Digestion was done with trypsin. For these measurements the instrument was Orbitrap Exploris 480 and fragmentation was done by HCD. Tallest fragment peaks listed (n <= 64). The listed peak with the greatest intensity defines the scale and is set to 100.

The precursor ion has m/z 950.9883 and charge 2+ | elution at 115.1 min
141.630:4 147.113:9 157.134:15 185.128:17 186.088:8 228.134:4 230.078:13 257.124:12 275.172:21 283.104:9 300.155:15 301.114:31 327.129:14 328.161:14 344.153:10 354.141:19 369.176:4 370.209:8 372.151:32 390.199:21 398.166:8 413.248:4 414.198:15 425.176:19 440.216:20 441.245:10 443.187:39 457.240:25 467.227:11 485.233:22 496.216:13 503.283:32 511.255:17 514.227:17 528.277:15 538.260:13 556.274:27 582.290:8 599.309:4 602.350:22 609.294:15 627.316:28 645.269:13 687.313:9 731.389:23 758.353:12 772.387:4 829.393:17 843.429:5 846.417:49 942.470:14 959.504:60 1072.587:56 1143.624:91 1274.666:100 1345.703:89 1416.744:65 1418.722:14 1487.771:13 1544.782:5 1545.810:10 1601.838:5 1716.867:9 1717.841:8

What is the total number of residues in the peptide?
Length: 20 residues.

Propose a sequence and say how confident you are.
1. LADGGAAAMALLDEVLDGAK (firm)

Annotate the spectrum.
y1 (147.113), y3 (275.172), y4 (390.199), y5 (503.283), y6 (602.350), y7 (731.389), y8 (846.417), y9 (959.504), y10 (1072.587), y11 (1143.624), y12 (1274.666), y13 (1345.703), y14 (1416.744), y15 (1487.771), y16 (1544.782), y17 (1601.838), b2 (185.128), b3 (300.155), b5 (414.198), b6 (485.233), b7 (556.274), b8 (627.316), b9 (758.353), b10 (829.393), b11 (942.470), b6-H2O (467.227), b7-H2O (538.260), b8-H2O (609.294), a2 (157.134), a6 (457.240), a7 (528.277), internal GGA (186.088), internal DGG (230.078), internal GGAA (257.124), internal ADGG (301.114)

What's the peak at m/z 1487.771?
What appears at m/z 1487.771 is y15, namely the last 15 residues (AAAMALLDEVLDGAK), charge 1+.

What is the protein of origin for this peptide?
3-methylmercaptopropionyl-CoA dehydrogenase (Pden_0434, A1AZ54), residues 437 to 456.

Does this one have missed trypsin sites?
Missed cleavages: none.

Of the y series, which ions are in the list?
y1, y3, y4, y5, y6, y7, y8, y9, y10, y11, y12, y13, y14, y15, y16 and y17.